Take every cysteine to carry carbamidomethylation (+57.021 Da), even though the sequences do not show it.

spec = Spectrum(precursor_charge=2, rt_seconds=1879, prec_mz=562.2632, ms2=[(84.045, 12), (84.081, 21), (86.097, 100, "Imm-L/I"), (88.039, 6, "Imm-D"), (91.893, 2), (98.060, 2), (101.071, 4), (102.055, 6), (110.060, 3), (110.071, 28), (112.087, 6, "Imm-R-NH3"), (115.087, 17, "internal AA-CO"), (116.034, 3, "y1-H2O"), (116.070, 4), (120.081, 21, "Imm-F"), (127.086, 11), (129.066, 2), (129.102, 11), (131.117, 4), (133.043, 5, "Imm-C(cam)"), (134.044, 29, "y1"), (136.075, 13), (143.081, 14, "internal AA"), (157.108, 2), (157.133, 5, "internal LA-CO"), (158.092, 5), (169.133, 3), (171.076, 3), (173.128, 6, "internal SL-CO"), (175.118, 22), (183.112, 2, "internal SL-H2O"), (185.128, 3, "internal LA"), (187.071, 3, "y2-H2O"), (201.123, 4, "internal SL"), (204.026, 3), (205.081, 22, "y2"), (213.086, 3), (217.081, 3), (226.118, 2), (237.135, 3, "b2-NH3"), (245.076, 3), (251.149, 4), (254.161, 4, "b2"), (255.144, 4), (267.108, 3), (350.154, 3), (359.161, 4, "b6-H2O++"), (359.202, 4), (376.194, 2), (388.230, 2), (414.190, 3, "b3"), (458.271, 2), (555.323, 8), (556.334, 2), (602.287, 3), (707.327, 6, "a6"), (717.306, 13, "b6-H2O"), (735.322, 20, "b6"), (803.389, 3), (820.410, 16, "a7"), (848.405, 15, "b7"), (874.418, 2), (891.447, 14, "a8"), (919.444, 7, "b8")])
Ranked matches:
  RPCFSSLAAD (99%)
Mods: only the fixed ones
Calculated monoisotopic mass: 1122.5128 Da
Error: -0.8 ppm
Explained intensity: 62%
Cleavages seen: 6 of 9
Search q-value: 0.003
Protein: Albumin (ALB, A0A6I9IHM8)
Organism: Vicugna pacos
Precursor neutral mass: 1122.512 Da
Order taken from the database: R1-P2, F4-S6

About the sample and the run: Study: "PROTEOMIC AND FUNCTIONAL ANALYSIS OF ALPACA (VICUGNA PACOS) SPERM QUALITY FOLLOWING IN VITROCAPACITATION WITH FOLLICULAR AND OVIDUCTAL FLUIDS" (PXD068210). The origin of the sample is Vicugna pacos. Recorded for this sample: material: follicular fluid; time: preovulatory (7-9 mm follicles). Enzyme: trypsin. These are HCD spectra acquired on Q Exactive.